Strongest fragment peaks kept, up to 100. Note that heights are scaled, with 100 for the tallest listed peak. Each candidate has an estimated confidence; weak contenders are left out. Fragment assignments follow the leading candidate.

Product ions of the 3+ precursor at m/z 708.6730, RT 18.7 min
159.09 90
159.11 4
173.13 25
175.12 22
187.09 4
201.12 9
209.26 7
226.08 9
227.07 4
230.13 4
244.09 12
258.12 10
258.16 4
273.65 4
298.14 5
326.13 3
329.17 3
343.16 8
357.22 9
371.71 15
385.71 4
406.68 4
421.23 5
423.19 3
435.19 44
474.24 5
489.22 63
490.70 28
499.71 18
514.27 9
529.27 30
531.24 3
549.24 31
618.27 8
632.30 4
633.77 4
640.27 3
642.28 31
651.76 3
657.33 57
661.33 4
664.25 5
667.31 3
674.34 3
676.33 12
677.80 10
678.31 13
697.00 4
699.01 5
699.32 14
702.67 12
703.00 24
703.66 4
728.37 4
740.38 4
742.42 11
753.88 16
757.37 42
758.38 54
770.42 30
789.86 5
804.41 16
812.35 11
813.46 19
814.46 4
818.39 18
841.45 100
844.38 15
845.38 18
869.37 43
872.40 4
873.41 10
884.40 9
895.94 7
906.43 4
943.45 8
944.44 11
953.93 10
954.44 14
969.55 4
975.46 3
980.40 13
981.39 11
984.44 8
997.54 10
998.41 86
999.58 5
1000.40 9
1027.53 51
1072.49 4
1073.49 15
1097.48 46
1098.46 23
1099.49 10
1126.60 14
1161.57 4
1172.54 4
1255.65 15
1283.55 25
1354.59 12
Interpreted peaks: 175.12 (y(1) +R), 489.22 (y(4) +PGC(cam)), 618.27 (y(5) +E), 812.35 (y(6) +H(cam)), 406.68 (y(6)²⁺), 869.37 (y(7) +G), 435.19 (y(7)²⁺), 998.41 (y(8) +E), 499.71 (y(8)²⁺), 1097.48 (y(9) +V), 549.24 (y(9)²⁺), 1283.55 (y(10) +W), 642.28 (y(10)²⁺), 1354.59 (y(11) +A), 677.80 (y(11)²⁺), 884.40 (y(15)²⁺), 201.12 (b(2) +SI), 357.22 (b(3) +R), 529.27 (b(5) +GD), 657.33 (b(6) +Q), 329.17 (b(6)²⁺), 770.42 (b(7) +I), 385.71 (b(7)²⁺), 841.45 (b(8) +A), 421.23 (b(8)²⁺), 1027.53 (b(9) +W), 514.27 (b(9)²⁺), 1126.60 (b(10) +V), 1255.65 (b(11) +E), 753.88 (b(13)²⁺ +GH(cam)), 818.39 (b(14)²⁺ +E), 975.46 (b(17)²⁺ +PGC(cam)), 980.40 (y(8)-H2O), 981.39 (y(8)-NH3), 490.70 (y(8)-H2O²⁺), 633.77 (y(10)-NH3²⁺), 789.86 (y(13)-NH3²⁺), 953.93 (y(16)-NH3²⁺), 173.13 (a(2)), 742.42 (a(7)), 813.46 (a(8)), 702.67 (prec-H2O³⁺), 703.00 (prec-NH3³⁺), 230.13 (int AW-CO), 244.09 (int DQ), 258.12 (int AW), 159.09 (immonium W), 954.44 (y(16)-NH3²⁺ iso1)
Best match: SIRGDQIAWVEGH(cam)EPGC(cam)R
Probability correct: 90%
Runners-up: n/a
Chemical formula: C89H138N30O29S; Calculated monoisotopic mass: 2122.9967 Da; Error: +0.2 ppm; Share of listed intensity explained: 71%; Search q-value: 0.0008; Protein match: Prolyl hydroxylase EGLN2 (EGLN2, Q96KS0); Taxon: Homo sapiens

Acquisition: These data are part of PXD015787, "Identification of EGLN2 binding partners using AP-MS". Species of origin: Homo sapiens. Experimental condition: material: cell lysate GST pull-down; extract: GST affinity purification, tryptic peptides. Digest: trypsin. Run on Q Exactive, fragmented with HCD.